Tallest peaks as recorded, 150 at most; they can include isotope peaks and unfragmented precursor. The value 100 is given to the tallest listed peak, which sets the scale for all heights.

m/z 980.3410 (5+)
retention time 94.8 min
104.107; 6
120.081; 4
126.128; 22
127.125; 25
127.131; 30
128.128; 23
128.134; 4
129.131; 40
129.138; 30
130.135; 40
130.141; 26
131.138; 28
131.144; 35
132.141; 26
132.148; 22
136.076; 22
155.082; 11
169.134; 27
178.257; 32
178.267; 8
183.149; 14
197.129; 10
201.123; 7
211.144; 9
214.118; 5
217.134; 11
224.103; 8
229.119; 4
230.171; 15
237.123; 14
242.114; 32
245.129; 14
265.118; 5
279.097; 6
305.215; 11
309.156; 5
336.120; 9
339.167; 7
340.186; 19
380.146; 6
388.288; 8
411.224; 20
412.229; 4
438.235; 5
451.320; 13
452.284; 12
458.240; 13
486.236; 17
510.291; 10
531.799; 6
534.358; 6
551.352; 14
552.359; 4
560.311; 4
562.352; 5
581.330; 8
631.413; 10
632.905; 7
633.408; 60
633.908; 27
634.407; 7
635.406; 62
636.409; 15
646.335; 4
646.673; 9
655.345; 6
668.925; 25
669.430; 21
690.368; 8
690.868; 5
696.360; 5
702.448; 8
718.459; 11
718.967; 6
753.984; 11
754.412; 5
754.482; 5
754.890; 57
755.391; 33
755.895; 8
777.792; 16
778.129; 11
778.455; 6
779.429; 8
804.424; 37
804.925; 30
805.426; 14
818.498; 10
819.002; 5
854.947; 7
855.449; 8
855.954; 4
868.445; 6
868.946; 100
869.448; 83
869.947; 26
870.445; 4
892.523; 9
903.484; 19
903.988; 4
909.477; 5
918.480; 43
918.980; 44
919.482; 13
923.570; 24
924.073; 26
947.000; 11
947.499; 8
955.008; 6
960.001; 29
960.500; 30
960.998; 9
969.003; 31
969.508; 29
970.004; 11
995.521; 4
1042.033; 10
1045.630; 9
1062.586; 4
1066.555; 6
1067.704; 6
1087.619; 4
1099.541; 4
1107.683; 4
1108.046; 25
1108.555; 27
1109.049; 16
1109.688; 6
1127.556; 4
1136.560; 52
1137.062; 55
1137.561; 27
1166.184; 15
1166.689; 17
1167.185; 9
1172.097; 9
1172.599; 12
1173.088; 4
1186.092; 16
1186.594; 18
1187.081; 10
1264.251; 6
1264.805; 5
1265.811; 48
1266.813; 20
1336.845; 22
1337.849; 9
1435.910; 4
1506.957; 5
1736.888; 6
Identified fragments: b12^2 868.946, b12^2+i 869.448, y3 635.406, y6^2 633.408, b10^2 754.890, b17^2+i 1137.062, b17^2 1136.560, y6 1265.811, b13^2+i 918.980, b13^2 918.480, reporter ion 130.135, reporter ion 129.131, b11^2 804.424, reporter ion 131.144, b10^2+i 755.391, internal PGS 242.114, b14^2 969.003, reporter ion 129.138, b14-H2O^2+i 960.500, b11^2+i 804.925, reporter ion 127.131, b14-H2O^2 960.001, b14^2+i 969.508, reporter ion 131.138, b17^2+2i 1137.561, internal VP-CO 169.134, b16^2+i 1108.555, y6^2+i 633.908, reporter ion 132.141, reporter ion 130.141, b12^2+2i 869.947, y12^2+i 924.073, b16^2 1108.046, y7^2 668.925, reporter ion 127.125, y12^2 923.570, reporter ion 128.128, reporter ion 126.128, y7 1336.845, reporter ion 132.148, Y immonium 136.076, y7^2+i 669.430, internal PLEA 411.224, y6+i 1266.813, internal PLE 340.186, b18^2+i 1186.594, internal PGSPF 486.236, y17^2+i 1166.689, y17^3 777.792, b16^2+2i 1109.049, b18^2 1186.092, y17^2 1166.184, y3+i 636.409, internal PL-CO 183.149, b2 551.352, internal PF 245.129, internal TY-CO 237.123, b11^2+2i 805.426, y1 451.320, b13^2+2i 919.482, b1 452.284, y17^3+i 778.129, y9^2 753.984, internal PF-CO 217.134, internal GP 155.082, b14^2+2i 970.004, intact tag 305.215, y8^2 718.459, y10^2 818.498, internal PTK(+304.21) 631.413, internal PLEAV 510.291, internal VP 197.129, y17^2+2i 1167.185, y7+i 1337.849, internal PL 211.144, internal YDG 336.120, y14^2 1045.630, b14-H2O^2+2i 960.998, internal PLEAVA 581.330, b10^2+2i 755.895, internal APTK(+304.21) 702.448, b9^2 690.368, internal PGS-H2O 224.103, y6^2+2i 634.407, internal PGSP 339.167, internal VT 201.123, b6^2 531.799, y8^2+i 718.967, internal YD 279.097, y19^2 1264.251, b12 1736.888, internal PFPLEA 655.345, y4^2 534.358, internal TYD 380.146, y4 1067.704, y10^2+i 819.002, y9 1506.957, b13-H2O^2 909.477, internal TY 265.118, b9^2+i 690.868, internal PVPGS 438.235, y9^2+i 754.482, reporter ion 128.134, b17-H2O^2 1127.556, b12^2+3i 870.445, internal PLEA+i 412.229, b16-NH3^2 1099.541, b6 1062.586, b7^2 560.311, b2+i 552.359, internal EV 229.119, y8 1435.910, F immonium 120.081
Candidate: (+304.21)-FVPREEGPYEVEVTYDGVPVPGSPFPLEAVAPTK(+304.21)PSK(+304.21)
Assignment confidence: confident, 99%
Runners-up: none
Mods: a TMTpro tag on the N-terminus, a TMTpro tag on K34 and a TMTpro tag on K37
Molecular formula: C209[13C]21H353N45[15N]6O65
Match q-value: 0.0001
Organism: Mus musculus

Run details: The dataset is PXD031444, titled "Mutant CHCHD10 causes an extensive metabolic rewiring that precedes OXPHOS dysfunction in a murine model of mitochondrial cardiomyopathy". The sample under study is from Mus musculus. Conditions of this sample: material: heart. Proteolytic enzyme: trypsin. Instrument = Orbitrap Fusion Lumos; fragmentation = HCD.